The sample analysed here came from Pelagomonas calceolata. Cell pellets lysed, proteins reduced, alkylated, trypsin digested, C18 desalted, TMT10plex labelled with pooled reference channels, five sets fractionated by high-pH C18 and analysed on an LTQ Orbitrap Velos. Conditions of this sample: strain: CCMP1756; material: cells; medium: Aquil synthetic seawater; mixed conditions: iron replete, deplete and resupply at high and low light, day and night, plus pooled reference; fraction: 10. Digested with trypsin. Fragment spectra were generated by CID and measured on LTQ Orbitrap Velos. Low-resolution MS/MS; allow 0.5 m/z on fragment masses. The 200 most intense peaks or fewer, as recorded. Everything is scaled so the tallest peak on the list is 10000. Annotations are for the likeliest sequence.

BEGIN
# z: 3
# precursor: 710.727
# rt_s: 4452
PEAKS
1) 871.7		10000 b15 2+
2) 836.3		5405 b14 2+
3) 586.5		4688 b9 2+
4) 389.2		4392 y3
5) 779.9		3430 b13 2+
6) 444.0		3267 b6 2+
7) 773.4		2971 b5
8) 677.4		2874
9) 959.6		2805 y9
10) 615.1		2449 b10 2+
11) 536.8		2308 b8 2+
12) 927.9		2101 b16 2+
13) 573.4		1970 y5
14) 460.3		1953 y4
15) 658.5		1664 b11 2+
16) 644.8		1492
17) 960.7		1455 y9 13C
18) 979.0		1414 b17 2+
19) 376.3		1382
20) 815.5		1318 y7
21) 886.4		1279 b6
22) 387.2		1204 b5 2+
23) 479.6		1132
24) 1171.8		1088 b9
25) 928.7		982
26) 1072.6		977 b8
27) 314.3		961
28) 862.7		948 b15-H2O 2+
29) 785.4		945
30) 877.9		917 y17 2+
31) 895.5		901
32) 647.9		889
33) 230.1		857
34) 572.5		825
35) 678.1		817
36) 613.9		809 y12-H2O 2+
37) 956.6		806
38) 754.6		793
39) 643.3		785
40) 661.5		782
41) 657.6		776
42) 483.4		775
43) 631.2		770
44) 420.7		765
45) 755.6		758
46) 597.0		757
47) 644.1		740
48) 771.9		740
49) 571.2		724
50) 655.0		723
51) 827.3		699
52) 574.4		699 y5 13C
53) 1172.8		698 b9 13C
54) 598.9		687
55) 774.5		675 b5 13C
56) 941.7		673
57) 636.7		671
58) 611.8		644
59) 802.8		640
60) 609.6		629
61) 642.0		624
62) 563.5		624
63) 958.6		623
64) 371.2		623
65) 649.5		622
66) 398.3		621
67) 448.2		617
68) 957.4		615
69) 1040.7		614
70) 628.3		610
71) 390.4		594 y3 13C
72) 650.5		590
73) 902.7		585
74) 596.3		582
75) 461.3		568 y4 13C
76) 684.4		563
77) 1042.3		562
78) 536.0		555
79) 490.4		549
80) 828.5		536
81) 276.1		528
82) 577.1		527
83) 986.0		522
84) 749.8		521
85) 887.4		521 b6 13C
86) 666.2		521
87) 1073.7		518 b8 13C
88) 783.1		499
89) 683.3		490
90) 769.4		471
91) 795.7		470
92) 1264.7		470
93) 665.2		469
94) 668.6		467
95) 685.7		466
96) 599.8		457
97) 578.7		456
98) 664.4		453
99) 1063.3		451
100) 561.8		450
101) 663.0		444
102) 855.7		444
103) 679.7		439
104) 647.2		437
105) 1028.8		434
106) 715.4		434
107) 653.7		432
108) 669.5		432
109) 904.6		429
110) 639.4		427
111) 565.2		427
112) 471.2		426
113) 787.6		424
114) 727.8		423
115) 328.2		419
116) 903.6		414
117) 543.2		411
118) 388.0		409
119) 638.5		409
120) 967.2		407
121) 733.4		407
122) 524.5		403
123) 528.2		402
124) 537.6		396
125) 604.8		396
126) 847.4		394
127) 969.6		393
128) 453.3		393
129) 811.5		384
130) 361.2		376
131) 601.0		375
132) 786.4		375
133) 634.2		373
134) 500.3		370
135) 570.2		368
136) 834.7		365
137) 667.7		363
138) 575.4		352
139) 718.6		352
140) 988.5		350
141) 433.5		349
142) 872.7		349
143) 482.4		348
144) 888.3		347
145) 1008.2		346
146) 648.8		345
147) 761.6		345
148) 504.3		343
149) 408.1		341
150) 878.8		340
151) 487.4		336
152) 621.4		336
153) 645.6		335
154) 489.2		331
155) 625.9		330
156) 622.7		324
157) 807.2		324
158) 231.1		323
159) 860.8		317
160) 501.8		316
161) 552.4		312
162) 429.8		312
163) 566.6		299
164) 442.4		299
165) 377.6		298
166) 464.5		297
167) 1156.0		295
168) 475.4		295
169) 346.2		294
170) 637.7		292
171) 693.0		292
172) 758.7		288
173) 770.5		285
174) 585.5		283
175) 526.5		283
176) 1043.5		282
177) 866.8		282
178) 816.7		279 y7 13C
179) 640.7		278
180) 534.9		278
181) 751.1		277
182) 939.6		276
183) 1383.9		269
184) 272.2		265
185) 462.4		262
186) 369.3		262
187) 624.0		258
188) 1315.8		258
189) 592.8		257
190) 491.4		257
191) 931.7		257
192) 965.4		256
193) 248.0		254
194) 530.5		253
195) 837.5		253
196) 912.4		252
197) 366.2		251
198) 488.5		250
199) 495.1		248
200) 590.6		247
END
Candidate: (+229.16)-M(+15.99)LPDALADVGSLEIAITR [0.99]
Modified residues: a TMT 6/10/11-plex tag on the N-terminus and oxidation on M1
Formula: C90[13C]4H161N22[15N]O30S
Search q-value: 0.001
Protein's organism: Pelagomonas calceolata
Neutral mass: 2129.159 Da
Stretches of unproven order: L2-A5, A7-D8, L12-E13